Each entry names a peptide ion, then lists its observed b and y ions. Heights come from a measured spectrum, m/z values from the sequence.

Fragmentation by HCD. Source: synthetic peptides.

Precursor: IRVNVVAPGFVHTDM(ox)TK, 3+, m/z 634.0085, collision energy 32
147.113[10%][y1] 242.156[1%][b4^2] 248.160[7%][y2]
270.192[1%][b2] 291.690[5%][b5^2] 341.224[11%][b6^2]
374.668[31%][y6^2] 376.742[7%][b7^2] 395.196[10%][y3]
424.203[9%][y7^2] 453.780[4%][b9^2] 483.304[15%][b4]
497.737[6%][y8^2] 510.223[9%][y4] 526.247[6%][y9^2]
527.314[2%][b10^2] 574.774[55%][y10^2] 582.372[75%][b5]
610.292[10%][y11^2] 611.271[33%][y5] 645.378[5%][b12^2]
681.441[47%][b6] 695.901[1%][b13^2] 748.329[47%][y6]
752.478[100%][b7] 826.932[1%][b15^2] 847.398[13%][y7]
877.456[3%][b16^2] 906.552[29%][b9] 994.466[5%][y8]
1051.488[10%][y9] 1053.620[24%][b10] 1148.541[21%][y10]
1152.689[19%][b11] 1219.578[5%][y11]

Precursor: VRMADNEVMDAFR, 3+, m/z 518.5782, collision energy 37
175.119[28%][y1] 256.177[6%][b2] 287.144[2%][b5^2]
322.187[5%][y2] 344.166[3%][b6^2] 387.217[3%][b3]
393.224[61%][y3] 408.687[5%][b7^2] 458.254[7%][b4]
491.227[5%][y8^2] 508.251[52%][y4] 573.281[38%][b5]
639.292[100%][y5] 687.324[47%][b6] 738.360[23%][y6]
816.367[81%][b7] 867.403[1%][y7] 915.435[9%][b8]

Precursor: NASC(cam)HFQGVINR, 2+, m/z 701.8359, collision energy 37
175.119[71%][y1] 186.087[35%][b2] 402.246[24%][y3]
485.764[33%][y8^2] 558.336[40%][y5] 686.394[60%][y6]
833.463[100%][y7] 970.522[40%][y8] 1130.552[30%][y9]
1217.584[21%][y10]

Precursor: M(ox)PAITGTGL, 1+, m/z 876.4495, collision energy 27
189.123[5%][y2] 245.095[45%][b2] 290.171[5%][y3]
316.133[45%][b3] 429.217[100%][b4] 448.240[28%][y5]
530.264[47%][b5] 561.324[21%][y6] 587.286[14%][b6]
632.361[7%][y7] 688.333[23%][b7] 729.414[12%][y8]
745.355[10%][b8]